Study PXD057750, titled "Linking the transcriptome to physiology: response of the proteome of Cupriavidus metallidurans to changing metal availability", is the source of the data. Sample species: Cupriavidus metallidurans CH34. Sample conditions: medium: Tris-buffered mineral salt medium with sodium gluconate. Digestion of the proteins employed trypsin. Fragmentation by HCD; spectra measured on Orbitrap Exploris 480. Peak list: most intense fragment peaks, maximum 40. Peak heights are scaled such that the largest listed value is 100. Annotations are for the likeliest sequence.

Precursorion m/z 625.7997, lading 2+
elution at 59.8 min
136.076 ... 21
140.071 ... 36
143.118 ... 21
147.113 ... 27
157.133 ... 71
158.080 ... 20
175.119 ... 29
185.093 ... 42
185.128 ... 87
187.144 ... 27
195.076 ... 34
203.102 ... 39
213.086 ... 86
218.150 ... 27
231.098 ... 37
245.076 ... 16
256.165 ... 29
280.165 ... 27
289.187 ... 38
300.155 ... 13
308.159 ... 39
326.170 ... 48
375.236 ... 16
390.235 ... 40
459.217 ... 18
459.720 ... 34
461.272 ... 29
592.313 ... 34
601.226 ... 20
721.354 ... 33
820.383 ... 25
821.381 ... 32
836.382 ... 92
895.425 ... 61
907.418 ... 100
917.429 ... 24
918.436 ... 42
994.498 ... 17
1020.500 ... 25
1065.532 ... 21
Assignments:
- y1, 147.113
- y2, 218.150
- y3, 289.187
- y4, 390.235
- y5, 461.272
- y6, 592.313
- y7, 721.354
- y8, 836.382
- y9, 907.418
- y10, 1020.500
- b2, 231.098
- b2-H2O, 213.086
- b3-H2O, 326.170
- a2, 203.102
- int(DE), 245.076
- int(LAD), 300.155
Peptide: ETLADEMATAAK, probability 99%
Matched intensity: 46%
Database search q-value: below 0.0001
Stretches of unproven order: E1-T2
Further peaks fit a co-eluting peptide: IAAVGNYADLSR/2 at m/z 625.33, with y1 175.119, b2 185.128, b3 256.165, y3 375.236, y8 895.425, y9 994.498, y10 1065.532